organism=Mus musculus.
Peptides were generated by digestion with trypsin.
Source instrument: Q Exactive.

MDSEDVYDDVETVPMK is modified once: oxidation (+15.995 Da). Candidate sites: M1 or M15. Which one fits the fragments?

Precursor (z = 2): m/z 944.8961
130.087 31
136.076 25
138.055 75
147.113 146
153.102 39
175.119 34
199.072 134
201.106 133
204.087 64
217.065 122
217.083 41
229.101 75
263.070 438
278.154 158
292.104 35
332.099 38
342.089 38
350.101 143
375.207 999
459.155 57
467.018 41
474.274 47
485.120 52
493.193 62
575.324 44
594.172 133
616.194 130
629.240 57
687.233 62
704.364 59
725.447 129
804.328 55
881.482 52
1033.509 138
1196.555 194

ion(s): b2 at 263.070, y3 at 375.207 and y10 at 1196.555 | fits: M1 | does not fit: M15. The residue carrying it is M1: M(+15.99)DSEDVYDDVETVPMK.

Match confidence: almost certain
Matched peaks: y1 = 147.113, y2 = 278.154, y3 = 375.207, y4 = 474.274, y5 = 575.324, y6 = 704.364, y10 = 1196.555, b2 = 263.070, b3 = 350.101, b5 = 594.172, y1-NH3 = 130.087, b2-CH4SO = 199.072, b6-CH4SO = 629.240, internal PM-CO = 201.106, internal SE = 217.083, internal PM = 229.101, internal DVYD = 493.193, Y immonium = 136.076